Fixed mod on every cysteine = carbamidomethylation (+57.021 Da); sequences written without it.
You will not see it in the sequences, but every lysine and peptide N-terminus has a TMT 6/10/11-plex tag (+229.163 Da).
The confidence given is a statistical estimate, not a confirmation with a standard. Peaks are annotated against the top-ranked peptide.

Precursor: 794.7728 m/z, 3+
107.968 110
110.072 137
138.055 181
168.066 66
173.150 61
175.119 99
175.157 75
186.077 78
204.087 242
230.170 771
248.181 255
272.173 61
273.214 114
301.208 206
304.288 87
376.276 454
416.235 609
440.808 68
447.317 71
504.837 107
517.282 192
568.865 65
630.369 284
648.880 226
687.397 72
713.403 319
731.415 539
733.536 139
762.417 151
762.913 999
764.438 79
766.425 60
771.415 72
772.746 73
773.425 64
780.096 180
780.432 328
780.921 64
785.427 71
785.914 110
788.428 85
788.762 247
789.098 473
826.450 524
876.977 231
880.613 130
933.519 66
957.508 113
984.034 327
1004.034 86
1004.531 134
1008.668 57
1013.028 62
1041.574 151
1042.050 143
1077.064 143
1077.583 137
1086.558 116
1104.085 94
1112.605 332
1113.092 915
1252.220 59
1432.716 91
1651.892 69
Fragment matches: y1 +K (376.276), y2 +K (733.536), y3 +F (880.613), y3++ (440.808), y4 +Q (1008.668), y4++ (504.837), y5++ +Q (568.865), y6++ +C (648.880), y7++ +E (713.403), y9 +PE (1651.892), y9++ (826.450), y10++ +T (876.977), y11++ +L (933.519), y12++ +T (984.034), b1 +A (301.208), b2 +D (416.235), b3 +T (517.282), b4 +L (630.369), b5 +T (731.415), b7 +PE (957.508), b8 +E (1086.558), b13++ (1004.034), a1 (273.214), parent-H2O+++ (788.762), parent-NH3+++ (789.098), cleaved tag (230.170), b13++ isotope (1004.531)
Possible peptides:
#1 ADTLTPEECQQFKK [firm]
Modifications: only the fixed ones | Mass error: +4.0 ppm | Explained intensity: 52% | Bonds covered: 12 of 13 | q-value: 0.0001

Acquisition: The origin of the sample is Rattus norvegicus. Conditions of this sample: material: adenohypophysis; multiplexed conditions: negative control and GnRH (gonadorelin) treated. Digestion of the proteins employed trypsin. Fragmentation by HCD; spectra measured on Q Exactive HF.